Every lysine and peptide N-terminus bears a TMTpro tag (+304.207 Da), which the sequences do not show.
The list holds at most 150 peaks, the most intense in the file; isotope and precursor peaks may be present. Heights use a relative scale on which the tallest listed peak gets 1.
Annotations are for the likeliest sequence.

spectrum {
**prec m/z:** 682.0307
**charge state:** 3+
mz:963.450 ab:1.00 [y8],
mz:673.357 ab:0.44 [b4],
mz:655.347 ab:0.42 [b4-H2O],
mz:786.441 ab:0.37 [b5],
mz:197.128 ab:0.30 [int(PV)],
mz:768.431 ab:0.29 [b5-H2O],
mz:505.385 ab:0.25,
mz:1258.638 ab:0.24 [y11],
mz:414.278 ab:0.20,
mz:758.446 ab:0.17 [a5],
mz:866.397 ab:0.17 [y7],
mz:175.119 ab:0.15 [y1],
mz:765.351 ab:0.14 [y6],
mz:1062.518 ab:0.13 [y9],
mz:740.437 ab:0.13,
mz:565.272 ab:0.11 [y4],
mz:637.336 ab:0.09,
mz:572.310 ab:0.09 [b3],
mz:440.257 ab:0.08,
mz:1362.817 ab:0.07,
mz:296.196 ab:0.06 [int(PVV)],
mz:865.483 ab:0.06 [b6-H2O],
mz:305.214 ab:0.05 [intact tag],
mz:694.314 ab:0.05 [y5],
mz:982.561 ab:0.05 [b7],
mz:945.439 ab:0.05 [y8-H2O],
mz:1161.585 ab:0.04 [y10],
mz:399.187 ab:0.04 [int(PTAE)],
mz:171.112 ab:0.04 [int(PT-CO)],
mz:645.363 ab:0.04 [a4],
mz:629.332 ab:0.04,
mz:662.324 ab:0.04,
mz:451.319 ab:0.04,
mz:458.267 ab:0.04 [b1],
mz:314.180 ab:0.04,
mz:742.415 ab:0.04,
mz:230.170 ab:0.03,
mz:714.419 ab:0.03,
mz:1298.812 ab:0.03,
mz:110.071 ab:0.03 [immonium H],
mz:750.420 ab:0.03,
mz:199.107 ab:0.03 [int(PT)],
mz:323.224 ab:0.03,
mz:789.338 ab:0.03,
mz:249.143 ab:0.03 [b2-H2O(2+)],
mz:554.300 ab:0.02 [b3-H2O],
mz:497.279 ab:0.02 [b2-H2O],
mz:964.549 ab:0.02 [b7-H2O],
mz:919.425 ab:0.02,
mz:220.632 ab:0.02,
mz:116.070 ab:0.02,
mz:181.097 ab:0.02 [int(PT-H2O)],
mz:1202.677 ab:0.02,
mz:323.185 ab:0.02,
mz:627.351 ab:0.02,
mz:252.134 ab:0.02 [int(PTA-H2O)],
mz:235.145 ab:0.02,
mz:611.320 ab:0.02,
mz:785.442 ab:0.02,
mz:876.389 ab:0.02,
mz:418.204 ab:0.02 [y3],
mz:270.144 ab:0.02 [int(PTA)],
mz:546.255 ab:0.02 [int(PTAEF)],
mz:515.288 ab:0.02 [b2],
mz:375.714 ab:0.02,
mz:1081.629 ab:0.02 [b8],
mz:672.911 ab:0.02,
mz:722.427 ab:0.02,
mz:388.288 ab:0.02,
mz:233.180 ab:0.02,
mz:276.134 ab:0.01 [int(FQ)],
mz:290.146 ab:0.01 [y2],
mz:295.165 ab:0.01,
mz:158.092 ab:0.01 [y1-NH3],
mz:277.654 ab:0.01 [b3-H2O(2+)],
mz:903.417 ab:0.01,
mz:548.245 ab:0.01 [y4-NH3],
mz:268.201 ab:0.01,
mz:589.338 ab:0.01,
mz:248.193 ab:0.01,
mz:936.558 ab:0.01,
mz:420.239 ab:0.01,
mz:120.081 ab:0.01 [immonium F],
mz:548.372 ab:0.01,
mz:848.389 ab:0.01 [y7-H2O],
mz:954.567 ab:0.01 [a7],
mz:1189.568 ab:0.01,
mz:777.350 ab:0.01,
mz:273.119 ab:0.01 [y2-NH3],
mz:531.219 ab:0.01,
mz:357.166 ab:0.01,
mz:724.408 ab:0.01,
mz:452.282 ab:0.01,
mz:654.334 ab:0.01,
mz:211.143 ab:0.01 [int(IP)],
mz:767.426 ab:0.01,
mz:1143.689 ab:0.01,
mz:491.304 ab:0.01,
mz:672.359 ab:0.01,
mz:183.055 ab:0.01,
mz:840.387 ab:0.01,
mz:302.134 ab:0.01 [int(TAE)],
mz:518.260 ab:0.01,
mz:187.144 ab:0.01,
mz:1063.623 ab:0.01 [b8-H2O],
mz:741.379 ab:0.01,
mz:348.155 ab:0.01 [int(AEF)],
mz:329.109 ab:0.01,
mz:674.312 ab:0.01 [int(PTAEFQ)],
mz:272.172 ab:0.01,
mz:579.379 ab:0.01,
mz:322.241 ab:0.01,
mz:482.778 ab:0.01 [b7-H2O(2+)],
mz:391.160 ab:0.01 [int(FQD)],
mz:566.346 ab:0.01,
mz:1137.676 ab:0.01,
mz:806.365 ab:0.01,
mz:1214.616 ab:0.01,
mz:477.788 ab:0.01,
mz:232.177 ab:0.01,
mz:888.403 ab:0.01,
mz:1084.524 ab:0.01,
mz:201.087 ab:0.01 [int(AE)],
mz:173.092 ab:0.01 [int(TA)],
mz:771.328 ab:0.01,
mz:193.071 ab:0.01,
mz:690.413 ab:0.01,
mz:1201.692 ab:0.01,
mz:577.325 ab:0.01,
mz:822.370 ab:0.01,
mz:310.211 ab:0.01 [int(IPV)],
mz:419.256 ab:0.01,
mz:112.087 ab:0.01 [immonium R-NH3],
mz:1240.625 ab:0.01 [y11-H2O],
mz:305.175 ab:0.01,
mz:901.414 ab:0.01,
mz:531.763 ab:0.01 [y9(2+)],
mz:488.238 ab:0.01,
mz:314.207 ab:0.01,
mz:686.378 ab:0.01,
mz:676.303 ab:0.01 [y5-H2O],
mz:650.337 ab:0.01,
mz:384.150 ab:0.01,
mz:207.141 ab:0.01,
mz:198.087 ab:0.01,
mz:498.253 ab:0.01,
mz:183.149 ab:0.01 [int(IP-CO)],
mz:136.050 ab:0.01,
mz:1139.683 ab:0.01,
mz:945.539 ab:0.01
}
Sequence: H(ox)GGTIPVVPTAEFQDR
Chance of being right: 90%
Alternative assignments: none found
Mods: oxidation on H1 | Elemental formula: C84[13C]7H143N23[15N]2O28 | Calculated mass: 2043.0710 Da | Precursor error: -0.4 ppm | Intensity explained: 72%

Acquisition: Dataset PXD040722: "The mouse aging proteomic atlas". The sample material stems from Mus musculus. The sample: strain: C57BL/6J; genotype: wild type; mixed in run: ages 6, 15, 24 and 30 months. Enzyme used for proteolysis: trypsin. Instrument | Orbitrap Fusion Lumos.